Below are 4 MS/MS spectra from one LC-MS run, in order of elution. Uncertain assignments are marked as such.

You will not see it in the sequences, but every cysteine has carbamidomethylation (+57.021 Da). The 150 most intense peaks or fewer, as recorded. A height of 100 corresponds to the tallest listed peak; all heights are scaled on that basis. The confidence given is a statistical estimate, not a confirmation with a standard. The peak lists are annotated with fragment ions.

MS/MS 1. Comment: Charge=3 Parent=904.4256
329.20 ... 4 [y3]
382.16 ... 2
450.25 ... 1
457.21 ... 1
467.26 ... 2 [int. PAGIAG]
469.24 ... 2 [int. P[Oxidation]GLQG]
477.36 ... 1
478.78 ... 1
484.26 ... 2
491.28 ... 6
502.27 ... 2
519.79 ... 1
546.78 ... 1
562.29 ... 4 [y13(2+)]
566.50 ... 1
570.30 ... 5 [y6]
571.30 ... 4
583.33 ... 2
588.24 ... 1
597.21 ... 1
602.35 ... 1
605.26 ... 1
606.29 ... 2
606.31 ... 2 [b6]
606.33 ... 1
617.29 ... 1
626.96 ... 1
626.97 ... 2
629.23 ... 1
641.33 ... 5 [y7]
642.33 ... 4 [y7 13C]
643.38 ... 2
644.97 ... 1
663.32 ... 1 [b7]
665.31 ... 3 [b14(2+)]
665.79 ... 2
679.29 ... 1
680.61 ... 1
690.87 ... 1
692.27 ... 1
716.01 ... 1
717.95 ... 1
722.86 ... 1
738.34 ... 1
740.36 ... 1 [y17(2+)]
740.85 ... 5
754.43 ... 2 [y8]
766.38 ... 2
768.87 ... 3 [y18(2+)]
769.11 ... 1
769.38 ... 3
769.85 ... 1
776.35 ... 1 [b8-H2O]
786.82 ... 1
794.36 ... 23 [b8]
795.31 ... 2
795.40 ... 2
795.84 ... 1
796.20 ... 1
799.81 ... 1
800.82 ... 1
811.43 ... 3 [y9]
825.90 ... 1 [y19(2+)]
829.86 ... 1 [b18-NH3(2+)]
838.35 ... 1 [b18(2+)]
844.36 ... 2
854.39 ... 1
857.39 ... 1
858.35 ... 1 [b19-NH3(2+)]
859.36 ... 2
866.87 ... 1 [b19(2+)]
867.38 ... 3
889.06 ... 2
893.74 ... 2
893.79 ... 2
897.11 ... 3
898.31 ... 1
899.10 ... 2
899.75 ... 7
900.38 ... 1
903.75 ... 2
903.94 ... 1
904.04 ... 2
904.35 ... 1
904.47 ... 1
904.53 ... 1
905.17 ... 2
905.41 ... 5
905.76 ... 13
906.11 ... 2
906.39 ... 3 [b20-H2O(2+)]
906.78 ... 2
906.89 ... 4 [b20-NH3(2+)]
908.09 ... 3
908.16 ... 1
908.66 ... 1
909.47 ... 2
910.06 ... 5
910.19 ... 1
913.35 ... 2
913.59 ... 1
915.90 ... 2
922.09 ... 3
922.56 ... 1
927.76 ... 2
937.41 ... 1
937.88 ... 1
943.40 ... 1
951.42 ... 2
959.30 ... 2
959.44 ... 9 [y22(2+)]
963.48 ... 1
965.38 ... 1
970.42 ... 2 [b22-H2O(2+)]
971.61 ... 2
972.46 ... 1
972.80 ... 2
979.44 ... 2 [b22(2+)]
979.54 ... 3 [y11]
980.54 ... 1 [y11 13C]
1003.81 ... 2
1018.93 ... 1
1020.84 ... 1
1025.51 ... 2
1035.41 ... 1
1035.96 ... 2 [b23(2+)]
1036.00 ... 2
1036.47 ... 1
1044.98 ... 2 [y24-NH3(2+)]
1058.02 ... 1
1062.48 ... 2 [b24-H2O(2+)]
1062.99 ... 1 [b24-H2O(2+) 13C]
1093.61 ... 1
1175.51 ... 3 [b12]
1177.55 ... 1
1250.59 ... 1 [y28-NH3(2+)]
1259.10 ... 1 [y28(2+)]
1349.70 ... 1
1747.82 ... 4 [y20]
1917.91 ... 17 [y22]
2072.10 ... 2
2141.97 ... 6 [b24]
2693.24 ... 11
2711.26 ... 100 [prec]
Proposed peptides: {"GHP[Oxidation]GLQGMP[Oxidation]GPNGPSGDSGPAGIAGPSGPR": "65%"}

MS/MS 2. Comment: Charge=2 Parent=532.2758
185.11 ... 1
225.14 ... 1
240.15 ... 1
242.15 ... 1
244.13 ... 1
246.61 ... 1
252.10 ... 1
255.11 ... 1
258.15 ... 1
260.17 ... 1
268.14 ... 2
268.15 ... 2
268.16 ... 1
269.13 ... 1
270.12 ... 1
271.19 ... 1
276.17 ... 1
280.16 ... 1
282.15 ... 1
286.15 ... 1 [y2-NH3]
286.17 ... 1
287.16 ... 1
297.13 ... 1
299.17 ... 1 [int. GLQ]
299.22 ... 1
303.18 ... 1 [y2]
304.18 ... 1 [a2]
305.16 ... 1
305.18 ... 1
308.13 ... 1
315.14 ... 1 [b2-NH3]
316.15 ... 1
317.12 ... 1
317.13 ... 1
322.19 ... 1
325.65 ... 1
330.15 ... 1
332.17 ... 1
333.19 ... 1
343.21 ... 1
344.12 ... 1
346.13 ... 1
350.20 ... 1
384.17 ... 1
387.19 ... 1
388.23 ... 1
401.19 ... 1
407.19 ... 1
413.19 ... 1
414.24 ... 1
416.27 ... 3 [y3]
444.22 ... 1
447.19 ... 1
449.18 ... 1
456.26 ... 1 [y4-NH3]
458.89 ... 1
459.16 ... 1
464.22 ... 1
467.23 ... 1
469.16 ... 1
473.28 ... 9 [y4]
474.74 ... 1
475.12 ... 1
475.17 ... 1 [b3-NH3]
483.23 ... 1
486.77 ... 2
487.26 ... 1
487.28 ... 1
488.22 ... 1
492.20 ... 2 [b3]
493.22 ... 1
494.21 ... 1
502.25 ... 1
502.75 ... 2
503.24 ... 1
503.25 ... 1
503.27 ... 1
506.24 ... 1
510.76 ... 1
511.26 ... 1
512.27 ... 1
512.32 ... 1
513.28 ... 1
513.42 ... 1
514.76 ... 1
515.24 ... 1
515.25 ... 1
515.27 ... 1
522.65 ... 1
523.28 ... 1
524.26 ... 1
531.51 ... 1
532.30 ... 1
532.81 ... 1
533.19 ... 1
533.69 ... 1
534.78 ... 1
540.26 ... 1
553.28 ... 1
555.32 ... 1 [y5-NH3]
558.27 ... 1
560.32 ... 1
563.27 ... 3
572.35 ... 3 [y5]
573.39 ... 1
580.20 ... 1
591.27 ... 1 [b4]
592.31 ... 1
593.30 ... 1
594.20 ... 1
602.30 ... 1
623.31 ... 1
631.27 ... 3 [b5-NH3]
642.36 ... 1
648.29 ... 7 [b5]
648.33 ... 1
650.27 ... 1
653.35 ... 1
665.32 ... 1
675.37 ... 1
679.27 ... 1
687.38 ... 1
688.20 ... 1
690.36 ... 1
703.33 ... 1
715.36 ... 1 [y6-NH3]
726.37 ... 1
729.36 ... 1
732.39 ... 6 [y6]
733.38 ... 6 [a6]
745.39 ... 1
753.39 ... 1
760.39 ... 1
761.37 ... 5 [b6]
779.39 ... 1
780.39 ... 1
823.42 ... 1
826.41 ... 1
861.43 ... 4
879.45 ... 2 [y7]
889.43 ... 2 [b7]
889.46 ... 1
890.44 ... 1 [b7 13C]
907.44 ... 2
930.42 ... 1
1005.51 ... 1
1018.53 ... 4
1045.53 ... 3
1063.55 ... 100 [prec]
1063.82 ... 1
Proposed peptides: {"[Formyl]-RFCVGLQR": "85%"}

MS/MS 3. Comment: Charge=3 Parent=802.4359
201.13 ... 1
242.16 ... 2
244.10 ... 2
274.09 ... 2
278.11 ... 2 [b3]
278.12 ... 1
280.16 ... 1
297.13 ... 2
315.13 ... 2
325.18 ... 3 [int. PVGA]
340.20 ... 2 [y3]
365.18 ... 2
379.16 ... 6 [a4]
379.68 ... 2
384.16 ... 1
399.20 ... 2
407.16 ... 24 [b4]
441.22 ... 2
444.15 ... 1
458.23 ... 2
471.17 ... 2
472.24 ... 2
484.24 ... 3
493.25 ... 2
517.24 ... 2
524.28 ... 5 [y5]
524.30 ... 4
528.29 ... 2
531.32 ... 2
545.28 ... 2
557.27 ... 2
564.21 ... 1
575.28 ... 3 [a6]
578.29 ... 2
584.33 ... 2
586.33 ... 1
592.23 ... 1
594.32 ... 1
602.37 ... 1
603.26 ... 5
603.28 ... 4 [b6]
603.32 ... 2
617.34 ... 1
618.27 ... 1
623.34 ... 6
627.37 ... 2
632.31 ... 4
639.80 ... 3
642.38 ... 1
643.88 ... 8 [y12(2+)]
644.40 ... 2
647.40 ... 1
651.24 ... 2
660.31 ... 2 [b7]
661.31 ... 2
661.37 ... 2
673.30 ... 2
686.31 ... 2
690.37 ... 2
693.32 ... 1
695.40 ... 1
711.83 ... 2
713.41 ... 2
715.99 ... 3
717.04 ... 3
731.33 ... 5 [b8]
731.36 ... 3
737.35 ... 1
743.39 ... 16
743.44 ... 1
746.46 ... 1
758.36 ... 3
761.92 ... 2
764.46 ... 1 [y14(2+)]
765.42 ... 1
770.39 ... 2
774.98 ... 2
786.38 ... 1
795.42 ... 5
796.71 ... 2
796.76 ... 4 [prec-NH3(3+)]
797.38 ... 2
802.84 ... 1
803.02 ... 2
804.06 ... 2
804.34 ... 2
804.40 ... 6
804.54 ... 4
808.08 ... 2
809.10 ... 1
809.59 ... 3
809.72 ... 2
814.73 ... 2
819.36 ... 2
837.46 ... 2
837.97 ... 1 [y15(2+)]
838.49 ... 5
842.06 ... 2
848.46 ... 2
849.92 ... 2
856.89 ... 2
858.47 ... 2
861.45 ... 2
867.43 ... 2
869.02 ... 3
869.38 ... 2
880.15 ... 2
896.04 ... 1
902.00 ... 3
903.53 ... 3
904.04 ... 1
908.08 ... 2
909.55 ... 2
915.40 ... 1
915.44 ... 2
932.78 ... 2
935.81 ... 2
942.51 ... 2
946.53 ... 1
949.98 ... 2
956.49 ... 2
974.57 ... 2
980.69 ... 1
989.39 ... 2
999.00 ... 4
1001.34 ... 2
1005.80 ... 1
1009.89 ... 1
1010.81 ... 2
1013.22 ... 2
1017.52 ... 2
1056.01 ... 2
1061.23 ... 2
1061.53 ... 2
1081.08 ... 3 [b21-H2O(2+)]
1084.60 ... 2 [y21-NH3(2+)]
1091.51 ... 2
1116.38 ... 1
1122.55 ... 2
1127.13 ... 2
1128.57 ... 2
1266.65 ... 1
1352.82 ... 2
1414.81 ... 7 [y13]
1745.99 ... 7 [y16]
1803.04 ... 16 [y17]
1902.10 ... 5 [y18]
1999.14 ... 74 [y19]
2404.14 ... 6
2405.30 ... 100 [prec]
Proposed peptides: {"YGGEPVGAFLQPSLRPLVPSIAH": "90%"}

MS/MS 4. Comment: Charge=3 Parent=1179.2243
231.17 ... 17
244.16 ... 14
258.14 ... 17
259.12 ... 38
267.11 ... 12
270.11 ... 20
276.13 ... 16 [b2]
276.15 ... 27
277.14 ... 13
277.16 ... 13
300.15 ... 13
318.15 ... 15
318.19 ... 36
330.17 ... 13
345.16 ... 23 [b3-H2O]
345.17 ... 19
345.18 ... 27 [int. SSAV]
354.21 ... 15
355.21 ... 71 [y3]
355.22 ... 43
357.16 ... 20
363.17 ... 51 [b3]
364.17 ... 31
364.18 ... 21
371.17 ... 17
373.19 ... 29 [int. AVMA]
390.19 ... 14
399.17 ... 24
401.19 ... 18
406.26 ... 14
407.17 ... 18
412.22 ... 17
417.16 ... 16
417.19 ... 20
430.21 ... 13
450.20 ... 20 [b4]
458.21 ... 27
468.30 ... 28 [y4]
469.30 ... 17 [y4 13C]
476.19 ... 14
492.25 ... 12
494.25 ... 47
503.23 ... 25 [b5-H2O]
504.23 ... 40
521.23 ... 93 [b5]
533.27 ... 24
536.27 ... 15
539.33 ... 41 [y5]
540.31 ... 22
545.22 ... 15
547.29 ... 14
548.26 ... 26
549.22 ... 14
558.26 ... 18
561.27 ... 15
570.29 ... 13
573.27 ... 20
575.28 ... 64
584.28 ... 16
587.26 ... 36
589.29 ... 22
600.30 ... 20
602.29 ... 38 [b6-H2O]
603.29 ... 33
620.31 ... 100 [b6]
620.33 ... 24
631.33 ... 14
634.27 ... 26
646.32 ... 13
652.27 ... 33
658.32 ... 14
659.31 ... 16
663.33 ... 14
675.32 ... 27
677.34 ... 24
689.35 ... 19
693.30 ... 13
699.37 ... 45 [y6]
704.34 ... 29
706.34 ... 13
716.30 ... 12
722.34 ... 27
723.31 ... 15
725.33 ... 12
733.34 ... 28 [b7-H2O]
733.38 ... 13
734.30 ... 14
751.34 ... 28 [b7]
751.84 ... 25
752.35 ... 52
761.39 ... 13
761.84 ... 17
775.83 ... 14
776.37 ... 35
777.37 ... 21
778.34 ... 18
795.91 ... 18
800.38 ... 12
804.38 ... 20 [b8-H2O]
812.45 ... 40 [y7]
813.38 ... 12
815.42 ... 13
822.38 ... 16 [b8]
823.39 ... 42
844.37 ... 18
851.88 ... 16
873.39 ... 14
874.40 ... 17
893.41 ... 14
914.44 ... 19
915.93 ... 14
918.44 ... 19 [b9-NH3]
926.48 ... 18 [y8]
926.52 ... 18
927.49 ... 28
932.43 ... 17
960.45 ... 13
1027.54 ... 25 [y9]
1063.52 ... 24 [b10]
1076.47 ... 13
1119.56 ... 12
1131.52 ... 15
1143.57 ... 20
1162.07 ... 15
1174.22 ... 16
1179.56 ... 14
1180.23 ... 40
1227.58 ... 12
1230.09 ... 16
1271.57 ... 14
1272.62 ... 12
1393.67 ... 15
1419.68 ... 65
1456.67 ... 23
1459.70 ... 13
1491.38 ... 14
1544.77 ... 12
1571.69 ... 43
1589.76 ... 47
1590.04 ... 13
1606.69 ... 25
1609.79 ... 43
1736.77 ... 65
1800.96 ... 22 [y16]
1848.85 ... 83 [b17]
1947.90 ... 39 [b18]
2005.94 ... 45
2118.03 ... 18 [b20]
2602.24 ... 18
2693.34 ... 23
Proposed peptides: {"FQSSAVMALQEASEAYLVGLFEDTNLCAIHAK + a sodium ion in place of a proton (+21.982 Da) (site open)": "90%"}

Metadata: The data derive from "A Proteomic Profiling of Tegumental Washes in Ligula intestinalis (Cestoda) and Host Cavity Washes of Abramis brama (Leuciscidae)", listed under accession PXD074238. The study characterises the host–parasite interface between Ligula intestinalis plerocercoids and their fish host, the common bream. Proteomes of tegumental washes from the parasite surface and of body cavity washes from infected and uninfected bream were compared, with each sample run in duplicate. Recorded for this sample: extract: PBS wash with protease inhibitors. Protein cleavage by trypsin. Spectra from timsTOF Pro.